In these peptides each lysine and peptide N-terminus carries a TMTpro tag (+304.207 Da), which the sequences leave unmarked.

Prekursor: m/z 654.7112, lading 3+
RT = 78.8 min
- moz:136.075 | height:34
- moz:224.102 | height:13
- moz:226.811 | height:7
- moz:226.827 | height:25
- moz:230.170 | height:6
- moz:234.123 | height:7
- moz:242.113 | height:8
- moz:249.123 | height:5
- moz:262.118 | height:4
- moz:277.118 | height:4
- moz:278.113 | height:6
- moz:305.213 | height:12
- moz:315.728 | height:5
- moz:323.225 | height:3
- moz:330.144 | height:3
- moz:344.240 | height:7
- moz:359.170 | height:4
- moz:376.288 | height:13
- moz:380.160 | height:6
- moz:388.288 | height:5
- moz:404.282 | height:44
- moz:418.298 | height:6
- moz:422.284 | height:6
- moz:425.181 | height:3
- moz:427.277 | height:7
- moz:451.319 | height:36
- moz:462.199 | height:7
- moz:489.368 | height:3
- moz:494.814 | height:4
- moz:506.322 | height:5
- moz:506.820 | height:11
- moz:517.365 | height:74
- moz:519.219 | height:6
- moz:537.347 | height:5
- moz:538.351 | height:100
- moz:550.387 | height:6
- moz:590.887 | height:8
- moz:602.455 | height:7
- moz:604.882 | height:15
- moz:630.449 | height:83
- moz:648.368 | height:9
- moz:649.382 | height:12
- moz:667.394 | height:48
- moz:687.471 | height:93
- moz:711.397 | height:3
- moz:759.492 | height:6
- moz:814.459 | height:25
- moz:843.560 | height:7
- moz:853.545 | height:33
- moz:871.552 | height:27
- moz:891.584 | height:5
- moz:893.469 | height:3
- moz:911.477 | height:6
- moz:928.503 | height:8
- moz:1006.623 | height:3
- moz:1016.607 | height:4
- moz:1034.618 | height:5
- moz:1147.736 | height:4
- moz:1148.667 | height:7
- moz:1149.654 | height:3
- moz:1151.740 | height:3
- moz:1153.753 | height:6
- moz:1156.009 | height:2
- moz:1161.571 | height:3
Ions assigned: {"451.32": "y1 +K", "538.35": "y2 +S", "667.39": "y3 +E", "814.46": "y4 +F", "928.50": "y5 +N", "404.28": "b1 +V", "517.37": "b2 +L", "630.45": "b3 +L", "687.47": "b4 +G", "871.55": "b6 +PS", "1034.62": "b7 +Y", "1148.67": "b8 +N", "649.38": "y3-H2O", "911.48": "y5-NH3", "1161.57": "y7-NH3", "853.55": "b6-H2O", "1016.61": "b7-H2O", "376.29": "a1", "489.37": "a2", "602.46": "a3", "843.56": "a6", "1006.62": "a7", "224.10": "GPS-H2O internal", "234.12": "NF-CO internal", "242.11": "GPS internal", "249.12": "FE-CO internal", "262.12": "NF internal", "277.12": "FE internal", "278.11": "YN internal", "425.18": "YNF internal", "462.20": "PSYN internal", "136.08": "imm. Y", "305.21": "intact tag"}
Candidate sequences:
#1 VLLGPSYNFESK	99%
Mods: only the fixed ones; Molecular formula: C79[13C]14H146N16[15N]4O25; Theoretical neutral mass: 1961.1119 Da; Error: -0.1 ppm; Matched intensity: 79%; Bonds covered: 10 of 11; Protein: Uncharacterized protein (Bd2363, Q6MKM5); Position in protein: 296-307; Taxon: Bdellovibrio bacteriovorus; Order not shown by the fragments: P5-S6

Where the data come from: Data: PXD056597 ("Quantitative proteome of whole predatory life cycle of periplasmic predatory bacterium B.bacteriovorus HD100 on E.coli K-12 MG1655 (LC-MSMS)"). The biological material was derived from Bdellovibrio bacteriovorus HD100. Recorded for this sample: strain: HD100 and K-12 MG1655; material: cell pellet; genotype: wild type; medium: Ca/HEPES buffer. For digestion, trypsin was used. Spectra from Orbitrap Fusion Lumos.